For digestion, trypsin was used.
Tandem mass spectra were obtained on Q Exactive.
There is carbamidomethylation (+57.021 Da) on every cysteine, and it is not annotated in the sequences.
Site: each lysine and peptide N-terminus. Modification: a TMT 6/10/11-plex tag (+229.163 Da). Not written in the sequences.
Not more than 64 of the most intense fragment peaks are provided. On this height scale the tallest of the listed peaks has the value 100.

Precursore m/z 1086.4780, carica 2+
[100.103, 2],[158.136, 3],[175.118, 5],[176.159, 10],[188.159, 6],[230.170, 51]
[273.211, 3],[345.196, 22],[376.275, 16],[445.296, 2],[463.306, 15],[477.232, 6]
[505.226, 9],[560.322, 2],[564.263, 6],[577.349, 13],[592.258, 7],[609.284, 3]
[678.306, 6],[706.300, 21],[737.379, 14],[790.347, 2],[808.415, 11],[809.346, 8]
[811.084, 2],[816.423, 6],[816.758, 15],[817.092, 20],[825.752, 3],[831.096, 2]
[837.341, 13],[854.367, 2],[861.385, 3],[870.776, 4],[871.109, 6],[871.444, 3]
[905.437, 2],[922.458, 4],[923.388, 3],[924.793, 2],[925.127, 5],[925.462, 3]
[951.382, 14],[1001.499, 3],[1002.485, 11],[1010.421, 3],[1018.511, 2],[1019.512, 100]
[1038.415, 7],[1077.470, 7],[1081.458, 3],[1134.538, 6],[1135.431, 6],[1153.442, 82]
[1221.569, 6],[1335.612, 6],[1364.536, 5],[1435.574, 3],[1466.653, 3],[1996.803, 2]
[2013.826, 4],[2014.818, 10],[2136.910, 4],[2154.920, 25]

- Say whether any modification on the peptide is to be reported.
  No, there is none to report.

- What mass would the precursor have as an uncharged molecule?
  With 1.00728 as the proton mass, (m/z − 1.00728) × 2 = 2170.941 Da.

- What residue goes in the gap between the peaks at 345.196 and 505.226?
  The difference is 160.030, which corresponds to cysteine (C) with carbamidomethylation, residue mass 160.031.

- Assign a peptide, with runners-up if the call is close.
  DCSNMNSDPNACNSK
Estimated probability: 0.99
Alternative assignments: none

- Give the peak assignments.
  376.275 -> y1; 463.306 -> y2; 577.349 -> y3; 737.379 -> y4; 808.415 -> y5; 922.458 -> y6; 1019.512 -> y7; 1134.538 -> y8; 1221.569 -> y9; 1335.612 -> y10; 1466.653 -> y11; 345.196 -> b1; 505.226 -> b2; 592.258 -> b3; 706.300 -> b4; 837.341 -> b5; 951.382 -> b6; 1038.415 -> b7; 1153.442 -> b8; 1364.536 -> b10; 1435.574 -> b11; 445.296 -> y2-H2O; 560.322 -> y3-NH3; 905.437 -> y6-NH3; 1001.499 -> y7-H2O; 1002.485 -> y7-NH3; 1135.431 -> b8-H2O; 477.232 -> a2; 564.263 -> a3; 678.306 -> a4; 809.346 -> a5; 923.388 -> a6; 1010.421 -> a7; 1077.470 -> precursor-H2O++; 230.170 -> cleaved tag

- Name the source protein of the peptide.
  Uncharacterized protein (NEMVEDRAFT_v1g203270, A7RWN6), residues 775 to 789 (other genes whose proteins hold it: 1).

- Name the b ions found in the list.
  b1, b2, b3, b4, b5, b6, b7, b8, b10 and b11.

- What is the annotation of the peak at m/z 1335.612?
  At m/z 1335.612: y10, corresponding to the last 10 residues (NSDPNACNSK), charge 1+.

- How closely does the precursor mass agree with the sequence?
  The computed m/z is 1086.4796; the error is therefore -1.5 ppm.